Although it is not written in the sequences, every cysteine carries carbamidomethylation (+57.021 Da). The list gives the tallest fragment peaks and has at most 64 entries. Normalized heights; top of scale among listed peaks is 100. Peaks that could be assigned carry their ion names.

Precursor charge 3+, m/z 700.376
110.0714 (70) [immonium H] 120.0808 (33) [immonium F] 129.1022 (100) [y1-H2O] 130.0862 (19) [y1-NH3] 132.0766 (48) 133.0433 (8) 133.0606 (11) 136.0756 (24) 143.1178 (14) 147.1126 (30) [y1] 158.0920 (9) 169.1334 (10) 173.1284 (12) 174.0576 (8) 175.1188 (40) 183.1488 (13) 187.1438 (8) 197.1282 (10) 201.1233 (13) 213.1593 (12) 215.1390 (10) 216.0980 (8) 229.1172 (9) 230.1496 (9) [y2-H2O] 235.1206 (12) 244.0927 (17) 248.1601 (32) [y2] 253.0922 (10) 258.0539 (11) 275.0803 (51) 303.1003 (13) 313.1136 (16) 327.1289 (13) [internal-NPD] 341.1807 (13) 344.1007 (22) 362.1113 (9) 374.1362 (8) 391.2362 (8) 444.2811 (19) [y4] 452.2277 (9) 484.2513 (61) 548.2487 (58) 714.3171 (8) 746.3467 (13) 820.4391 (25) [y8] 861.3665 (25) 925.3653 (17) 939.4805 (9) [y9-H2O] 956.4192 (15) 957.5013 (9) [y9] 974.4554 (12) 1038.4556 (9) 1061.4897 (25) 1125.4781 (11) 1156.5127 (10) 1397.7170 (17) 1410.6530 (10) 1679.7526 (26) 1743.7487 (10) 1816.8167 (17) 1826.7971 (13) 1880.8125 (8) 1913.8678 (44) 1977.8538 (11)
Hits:
1) KVNPDNLFTLHSTTSPVTK (0.90)
Modified residues: none
Formula: C93H151N25O30
Matched intensity: 29%
Cleavages seen: 5 of 18
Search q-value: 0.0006
Protein: Midasin (LOC118265815, A0A9R0DP61)
Position in protein: 1303-1321
Taxon: Spodoptera frugiperda
Precursor neutral mass: 2098.106 Da

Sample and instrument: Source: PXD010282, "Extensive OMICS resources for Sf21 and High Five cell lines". Species in the dataset: Spodoptera frugiperda and Trichoplusia ni. The sample: strain: Sf21; material: cells; extract: tryptic peptides, high pH reversed-phase prefractionated; method: MaxQuant Andromeda peak list, HCD FTMS. Digested with trypsin. Note that fragments of known charge are reported as if singly charged.